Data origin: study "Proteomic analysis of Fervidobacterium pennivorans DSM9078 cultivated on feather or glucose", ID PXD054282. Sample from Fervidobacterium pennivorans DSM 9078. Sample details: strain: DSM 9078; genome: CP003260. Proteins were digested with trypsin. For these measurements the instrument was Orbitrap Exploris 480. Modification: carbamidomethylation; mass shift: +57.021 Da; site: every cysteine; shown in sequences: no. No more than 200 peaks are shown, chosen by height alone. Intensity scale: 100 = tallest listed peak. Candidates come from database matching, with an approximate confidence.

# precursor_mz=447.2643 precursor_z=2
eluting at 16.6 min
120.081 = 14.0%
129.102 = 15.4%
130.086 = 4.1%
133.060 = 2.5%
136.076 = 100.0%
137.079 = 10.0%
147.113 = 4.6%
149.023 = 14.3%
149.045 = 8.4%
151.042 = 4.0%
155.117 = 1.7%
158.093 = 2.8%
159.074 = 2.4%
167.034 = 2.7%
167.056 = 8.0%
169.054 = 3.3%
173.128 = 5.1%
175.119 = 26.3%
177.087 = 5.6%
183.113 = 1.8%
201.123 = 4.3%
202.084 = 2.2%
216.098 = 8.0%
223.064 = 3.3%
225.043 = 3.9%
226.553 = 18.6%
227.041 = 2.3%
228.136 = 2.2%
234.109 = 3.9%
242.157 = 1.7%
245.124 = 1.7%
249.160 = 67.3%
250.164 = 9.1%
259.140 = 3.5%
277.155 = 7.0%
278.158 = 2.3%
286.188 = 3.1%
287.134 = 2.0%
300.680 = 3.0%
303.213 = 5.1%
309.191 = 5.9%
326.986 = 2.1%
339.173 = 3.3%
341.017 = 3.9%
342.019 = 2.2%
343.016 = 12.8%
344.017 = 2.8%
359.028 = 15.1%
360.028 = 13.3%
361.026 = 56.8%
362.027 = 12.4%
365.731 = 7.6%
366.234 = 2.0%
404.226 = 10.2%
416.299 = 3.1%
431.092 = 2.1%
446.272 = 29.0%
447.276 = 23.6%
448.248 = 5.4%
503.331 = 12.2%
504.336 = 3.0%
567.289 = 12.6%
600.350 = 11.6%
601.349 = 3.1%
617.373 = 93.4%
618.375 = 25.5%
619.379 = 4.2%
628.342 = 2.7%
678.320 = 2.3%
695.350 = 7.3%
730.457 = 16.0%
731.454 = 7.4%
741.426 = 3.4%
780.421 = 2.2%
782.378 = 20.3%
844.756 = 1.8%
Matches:
1. YINSIKR	high
Modifications: none
Organism: Fervidobacterium pennivorans
Measured neutral mass: 892.514 Da
Residues whose order the peaks leave open: none
What each peak is: imm. Y 136.076, imm. Y M+1 137.079, y1-NH3 158.093, int SI-CO 173.128, y1 175.119, int SI-H2O 183.113, int SI 201.123, int NS 202.084, int IN 228.136, a2 249.160, a2 M+1 250.164, b2-H2O 259.140, b2 277.155, b2 M+1 278.158, y2-NH3 286.188, y5-NH3^2 300.680, y2 303.213, y5^2 309.191, y6^2 365.731, y6^2 M+1 366.234, y3 416.299, y4 503.331, y4 M+1 504.336, y5-NH3 600.350, y5-NH3 M+1 601.349, y5 617.373, y5 M+1 618.375, y5 M+2 619.379, y6 730.457, y6 M+1 731.454